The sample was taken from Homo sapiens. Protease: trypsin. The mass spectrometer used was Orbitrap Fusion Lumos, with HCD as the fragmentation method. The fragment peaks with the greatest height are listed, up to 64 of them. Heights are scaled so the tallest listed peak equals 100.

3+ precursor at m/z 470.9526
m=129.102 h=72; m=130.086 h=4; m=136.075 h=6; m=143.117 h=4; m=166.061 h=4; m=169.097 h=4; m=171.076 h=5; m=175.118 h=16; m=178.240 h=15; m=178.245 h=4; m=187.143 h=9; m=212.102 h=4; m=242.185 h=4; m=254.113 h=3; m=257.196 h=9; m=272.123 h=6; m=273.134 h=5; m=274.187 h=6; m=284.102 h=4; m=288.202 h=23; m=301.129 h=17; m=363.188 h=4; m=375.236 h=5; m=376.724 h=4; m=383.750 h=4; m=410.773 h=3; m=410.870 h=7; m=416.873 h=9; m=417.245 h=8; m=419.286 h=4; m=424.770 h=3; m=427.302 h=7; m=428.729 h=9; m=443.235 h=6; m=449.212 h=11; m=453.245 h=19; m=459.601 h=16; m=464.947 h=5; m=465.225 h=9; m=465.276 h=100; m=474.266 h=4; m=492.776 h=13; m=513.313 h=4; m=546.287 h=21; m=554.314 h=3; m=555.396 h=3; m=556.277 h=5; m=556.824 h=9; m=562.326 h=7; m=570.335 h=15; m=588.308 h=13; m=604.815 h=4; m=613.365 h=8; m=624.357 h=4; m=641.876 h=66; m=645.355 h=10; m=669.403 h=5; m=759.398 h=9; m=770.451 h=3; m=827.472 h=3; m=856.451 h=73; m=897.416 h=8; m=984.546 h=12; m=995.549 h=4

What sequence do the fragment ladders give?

The precursor is at m/z 470.9526, its charge is 3+, and its neutral mass is 1409.836 Da.

y fragments, read from the C-terminus, starting with one water and one proton (19.018):
y1 175.118: +156.100 = R
y2 288.202: +113.084 = L/I
y3 417.245: +129.043 = E
y4 546.287: +129.042 = E
y5 645.355: +99.068 = V
y6 759.398: +114.043 = N
y7 856.451: +97.053 = P
y8 984.546: +128.095 = K
MH+ minus the last y ion: 426.30 = an open gap

Series: b; read from: N-terminus; start: a proton (1.007):
b? 427.302: +426.295 = an open gap
b? 555.396: +128.094 = K

These singly charged ions give only part of the sequence: [426.295]KPNVEELR. L is written for L/I.

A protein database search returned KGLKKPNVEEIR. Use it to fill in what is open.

426.295 = KGLK (calculated 426.295)
Whole peptide: calculated 1409.835 Da, measured 1409.836.

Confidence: 0.99
Labelled peaks:
b2-NH3	169.097
y1	175.118
internal PN	212.102
internal LK	242.185
internal KK	257.196
y2	288.202
b7-NH3^2+	375.236
b7^2+	383.750
y3	417.245
b8-NH3^2+	424.770
b4	427.302
y7^2+	428.729
precursor-H2O^3+	464.947
precursor-NH3^3+	465.276
y8^2+	492.776
y4	546.287
b5	555.396
y9^2+	556.824
b10^2+	562.326
y10^2+	613.365
y11^2+	641.876
y5	645.355
y6	759.398
y7	856.451
y8	984.546